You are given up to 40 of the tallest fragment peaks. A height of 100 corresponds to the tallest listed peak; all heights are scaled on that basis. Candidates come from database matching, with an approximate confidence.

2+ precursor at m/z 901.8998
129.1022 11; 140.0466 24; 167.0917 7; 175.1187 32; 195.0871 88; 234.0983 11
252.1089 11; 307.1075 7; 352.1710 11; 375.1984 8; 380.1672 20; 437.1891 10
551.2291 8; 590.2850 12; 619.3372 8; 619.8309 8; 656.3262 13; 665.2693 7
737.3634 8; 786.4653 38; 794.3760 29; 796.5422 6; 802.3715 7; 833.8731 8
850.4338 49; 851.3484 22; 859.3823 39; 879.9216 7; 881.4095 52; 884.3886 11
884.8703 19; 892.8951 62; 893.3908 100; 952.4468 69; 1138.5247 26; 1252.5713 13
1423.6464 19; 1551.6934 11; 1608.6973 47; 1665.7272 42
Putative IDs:
#1 HGGGAGNNWASGFSQAER (secure, 99%)
Error: -1.7 ppm | Backbone bonds with an ion: 14 of 17 | Observed mass: 1801.785 Da | Order taken from the database: G4-A5, S14-Q15, A16-E17
Annotation: y1 = 175.12, y3 = 375.20, y5 = 590.29, y6 = 737.36, y7 = 794.38, y8 = 881.41, y9 = 952.45, y10 = 1138.52, y11 = 1252.57, y13 = 1423.65, y15 = 1551.69, y16 = 1608.70, y17 = 1665.73, b2 = 195.09, b3 = 252.11, b5 = 380.17, b6 = 437.19, b7 = 551.23, b8 = 665.27, b9 = 851.35, b3-H2O = 234.10, a2 = 167.09, a5 = 352.17, prec-H2O 2+ = 892.90, prec-NH3 2+ = 893.39

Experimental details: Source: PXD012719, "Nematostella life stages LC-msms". The sample was obtained from Nematostella vectensis. Cleaved with trypsin. Peptides were fragmented with HCD and the spectra were recorded on Q Exactive.